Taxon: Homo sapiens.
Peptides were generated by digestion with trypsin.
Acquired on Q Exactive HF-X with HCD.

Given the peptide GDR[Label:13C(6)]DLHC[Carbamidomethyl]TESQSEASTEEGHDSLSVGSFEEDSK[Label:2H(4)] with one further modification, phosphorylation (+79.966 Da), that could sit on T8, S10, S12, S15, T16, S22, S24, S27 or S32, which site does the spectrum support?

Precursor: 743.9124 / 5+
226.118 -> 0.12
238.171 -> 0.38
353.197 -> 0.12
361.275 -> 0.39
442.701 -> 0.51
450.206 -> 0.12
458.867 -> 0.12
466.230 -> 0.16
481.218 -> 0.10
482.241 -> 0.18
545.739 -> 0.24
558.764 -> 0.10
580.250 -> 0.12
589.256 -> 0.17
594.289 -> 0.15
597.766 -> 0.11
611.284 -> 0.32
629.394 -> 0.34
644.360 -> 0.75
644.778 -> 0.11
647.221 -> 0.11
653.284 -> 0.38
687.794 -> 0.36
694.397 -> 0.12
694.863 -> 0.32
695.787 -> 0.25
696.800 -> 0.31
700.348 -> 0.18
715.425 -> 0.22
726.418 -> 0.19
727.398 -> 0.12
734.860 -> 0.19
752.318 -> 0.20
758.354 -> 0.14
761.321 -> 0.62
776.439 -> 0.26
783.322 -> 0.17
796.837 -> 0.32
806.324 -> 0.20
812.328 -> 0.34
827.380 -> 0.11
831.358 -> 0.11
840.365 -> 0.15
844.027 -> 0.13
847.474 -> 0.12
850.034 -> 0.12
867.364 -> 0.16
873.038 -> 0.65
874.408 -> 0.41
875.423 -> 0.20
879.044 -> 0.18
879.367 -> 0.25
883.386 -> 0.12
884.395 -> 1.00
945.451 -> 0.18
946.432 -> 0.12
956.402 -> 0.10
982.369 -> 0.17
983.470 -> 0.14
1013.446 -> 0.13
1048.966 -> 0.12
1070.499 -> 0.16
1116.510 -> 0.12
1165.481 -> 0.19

The ion evidence from b24(3+) at 879.044 and y8 at 982.369 matches a modified S27 and not a modification on S24. For b22(3+) at 812.328, b24(3+) at 879.044 and y8 at 982.369, S27 gives a match and placement on S22 gives none. ion(s): y2 at 238.171, y4 at 482.241 and y5 at 611.284 | fits: S27 | does not fit: S32. The peptide is GDR[Label:13C(6)]DLHC[Carbamidomethyl]TESQSEASTEEGHDSLSVGS[Phospho]FEEDSK[Label:2H(4)]; the site is S27.

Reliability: 0.99
Fragment annotation:
* 238.171 = y2
* 353.197 = y3
* 482.241 = y4
* 611.284 = y5
* 758.354 = y6
* 982.369 = y8
* 450.206 = b4
* 700.348 = b6
* 481.218 = b8(2+)
* 545.739 = b9(2+)
* 589.256 = b10(2+)
* 653.284 = b11(2+)
* 696.800 = b12(2+)
* 761.321 = b13(2+)
* 796.837 = b14(2+)
* 840.365 = b15(2+)
* 783.322 = b21(3+)
* 812.328 = b22(3+)
* 850.034 = b23(3+)
* 879.044 = b24(3+)
* 827.380 = y7-98
* 884.395 = y8-98
* 442.701 = y8-98(2+)
* 983.470 = y9-98
* 1070.499 = y10-98
* 1013.446 = y19-98(2+)
* 1048.966 = y20-98(2+)
* 580.250 = b10-18(2+)
* 644.778 = b11-17(2+)
* 687.794 = b12-18(2+)
* 752.318 = b13-18(2+)
* 831.358 = b15-18(2+)
* 1165.481 = b21-18(2+)